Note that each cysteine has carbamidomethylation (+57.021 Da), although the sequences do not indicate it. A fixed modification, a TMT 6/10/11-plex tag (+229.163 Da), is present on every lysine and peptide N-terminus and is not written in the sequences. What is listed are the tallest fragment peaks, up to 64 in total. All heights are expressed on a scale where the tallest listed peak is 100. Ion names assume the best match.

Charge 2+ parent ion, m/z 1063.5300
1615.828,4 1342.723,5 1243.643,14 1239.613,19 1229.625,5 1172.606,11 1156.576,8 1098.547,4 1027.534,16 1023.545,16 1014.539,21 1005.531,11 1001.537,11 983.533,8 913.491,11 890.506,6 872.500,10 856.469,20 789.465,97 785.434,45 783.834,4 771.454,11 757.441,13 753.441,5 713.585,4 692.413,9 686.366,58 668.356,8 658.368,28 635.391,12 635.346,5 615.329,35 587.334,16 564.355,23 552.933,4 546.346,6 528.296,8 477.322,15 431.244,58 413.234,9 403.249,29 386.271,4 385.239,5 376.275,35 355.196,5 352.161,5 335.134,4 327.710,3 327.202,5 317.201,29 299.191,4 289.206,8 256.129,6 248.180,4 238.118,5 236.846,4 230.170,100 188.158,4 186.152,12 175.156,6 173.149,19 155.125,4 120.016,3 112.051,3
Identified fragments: 376.275 y1 +K, 477.322 y2 +T, 564.355 y3 +S, 635.391 y4 +A, 692.413 y5 +G, 789.465 y6 +P, 317.201 b1 +S, 431.244 b2 +N, 528.296 b3 +P, 615.329 b4 +S, 686.366 b5 +A, 785.434 b6 +V, 856.469 b7 +A, 913.491 b8 +G, 1027.534 b9 +N, 1156.576 b10 +E, 546.346 y3-H2O, 771.454 y6-H2O, 872.500 y7-H3PO4, 1001.537 y8-H3PO4, 1172.606 y10-H3PO4, 1243.643 y11-H3PO4, 1342.723 y12-H3PO4, 413.234 b2-H2O, 668.356 b5-H2O, 1239.613 b11-H3PO4, 289.206 a1, 403.249 a2, 587.334 a4, 658.368 a5, 757.441 a6, 1014.539 precursor-H3PO4++, 238.118 internal PSA-H2O, 256.129 internal PSA, 355.196 internal PSAV, 230.170 intact tag
Proposed peptide: SNPSAVAGNET(+79.97)PGASTK
Est. probability: 0.99
Source protein: Tight junction protein 2 (TJP2, Q9UDY2); Location: 1017-1033; Organism: Homo sapiens; Measured neutral mass: 2125.045 Da; Residues whose order the peaks leave open: none

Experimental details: Sample source (organism): Homo sapiens. Experimental condition: strain: HuCCT1; material: biliary tract cancer cells; extract: IMAC phosphopeptide enrichment. Digest: trypsin. Spectrometer: Q Exactive.